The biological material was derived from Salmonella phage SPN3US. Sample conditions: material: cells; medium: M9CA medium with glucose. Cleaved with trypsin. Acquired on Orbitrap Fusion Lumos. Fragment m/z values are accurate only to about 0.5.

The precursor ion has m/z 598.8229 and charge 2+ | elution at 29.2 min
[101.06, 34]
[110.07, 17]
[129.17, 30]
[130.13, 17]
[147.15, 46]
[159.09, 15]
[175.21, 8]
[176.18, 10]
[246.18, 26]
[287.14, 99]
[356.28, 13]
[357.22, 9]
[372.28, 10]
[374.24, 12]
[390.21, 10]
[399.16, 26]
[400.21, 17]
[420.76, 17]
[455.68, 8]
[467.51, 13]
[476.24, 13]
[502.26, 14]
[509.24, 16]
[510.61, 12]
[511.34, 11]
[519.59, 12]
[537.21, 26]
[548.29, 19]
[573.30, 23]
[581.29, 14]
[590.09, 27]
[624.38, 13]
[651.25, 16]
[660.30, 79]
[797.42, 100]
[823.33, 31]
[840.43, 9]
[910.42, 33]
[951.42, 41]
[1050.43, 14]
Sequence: TGQIHSAQQVK
Conf.: very high
Modifications: none
Molecular formula: C50H85N17O17
Monoisotopic mass: 1195.6309 Da
Precursor error: +0.3 ppm
Matched intensity: 78%
Cleavages seen: 10 of 10
Protein's organism: Salmonella phage
Precursor neutral mass: 1195.631 Da
Marked peaks:
[101.06, 34] "?"
[110.07, 17] "immonium H"
[129.17, 30] "?"
[130.13, 17] "?"
[147.15, 46] "y(1)"
[159.09, 15] "b(2)"
[175.21, 8] "?"
[176.18, 10] "?"
[246.18, 26] "y(2)"
[287.14, 99] "b(3)"
[356.28, 13] "y(3)-H2O"
[357.22, 9] "?"
[372.28, 10] "a(4)"
[374.24, 12] "y(3)"
[390.21, 10] "y(7)-H2O^2"
[399.16, 26] "y(7)^2"
[400.21, 17] "b(4)"
[420.76, 17] "?"
[455.68, 8] "y(8)^2"
[467.51, 13] "?"
[476.24, 13] "b(9)^2"
[502.26, 14] "y(4)"
[509.24, 16] "a(5)"
[510.61, 12] "?"
[511.34, 11] "?"
[519.59, 12] "?"
[537.21, 26] "b(5)"
[548.29, 19] "y(10)^2"
[573.30, 23] "y(5)"
[581.29, 14] "?"
[590.09, 27] "prec-H2O^2"
[624.38, 13] "b(6)"
[651.25, 16] "?"
[660.30, 79] "y(6)"
[797.42, 100] "y(7)"
[823.33, 31] "b(8)"
[840.43, 9] "?"
[910.42, 33] "y(8)"
[951.42, 41] "b(9)"
[1050.43, 14] "b(10)"